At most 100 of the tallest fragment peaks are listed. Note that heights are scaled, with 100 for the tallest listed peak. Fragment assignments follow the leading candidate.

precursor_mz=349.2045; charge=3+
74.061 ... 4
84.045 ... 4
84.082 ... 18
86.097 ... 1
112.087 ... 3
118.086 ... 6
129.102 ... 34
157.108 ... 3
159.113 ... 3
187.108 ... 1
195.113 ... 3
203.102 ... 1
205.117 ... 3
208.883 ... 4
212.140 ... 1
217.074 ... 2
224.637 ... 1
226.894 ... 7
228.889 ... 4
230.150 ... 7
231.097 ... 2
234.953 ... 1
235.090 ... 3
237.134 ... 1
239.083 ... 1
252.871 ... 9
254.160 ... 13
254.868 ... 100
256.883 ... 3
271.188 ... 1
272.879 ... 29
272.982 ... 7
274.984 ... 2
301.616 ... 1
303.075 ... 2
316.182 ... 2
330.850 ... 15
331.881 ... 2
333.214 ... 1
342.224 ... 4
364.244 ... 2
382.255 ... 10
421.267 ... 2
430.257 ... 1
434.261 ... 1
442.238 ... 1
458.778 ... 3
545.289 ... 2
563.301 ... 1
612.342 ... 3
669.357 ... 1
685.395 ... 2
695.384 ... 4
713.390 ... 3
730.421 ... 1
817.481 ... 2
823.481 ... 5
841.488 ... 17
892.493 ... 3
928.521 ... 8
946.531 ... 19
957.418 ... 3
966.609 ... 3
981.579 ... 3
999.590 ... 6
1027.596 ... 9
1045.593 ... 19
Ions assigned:
118.086	y1
205.117	y2
333.214	y3
434.261	y4
563.301	y5
254.160	b2
382.255	b3
612.342	b5
713.390	b6
841.488	b7
928.521	b8
187.108	y2-H2O
316.182	y3-NH3
545.289	y5-H2O
237.134	b2-NH3
364.244	b3-H2O
695.384	b6-H2O
823.481	b7-H2O
685.395	a6
1045.593	p
74.061	Imm-T
84.045	Imm-E-H2O
84.082	Imm-K-NH3
112.087	Imm-R-NH3
Possible peptides:
1. RPKTETKSV (confidence 99%)
Modified residues: none; Error: -1.0 ppm; Explained intensity: 30%; From protein: G-protein coupled receptor-associated sorting protein 2 (GPRASP2, Q96D09); Position in protein: 49-57; Order taken from the database: R1-P2

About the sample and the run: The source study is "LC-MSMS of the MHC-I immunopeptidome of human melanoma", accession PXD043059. Organism(s): Homo sapiens. Sample details: extract: MHC class I immunoprecipitated peptides. Measurement was carried out with no protease digestion. Data were collected on orbitrap.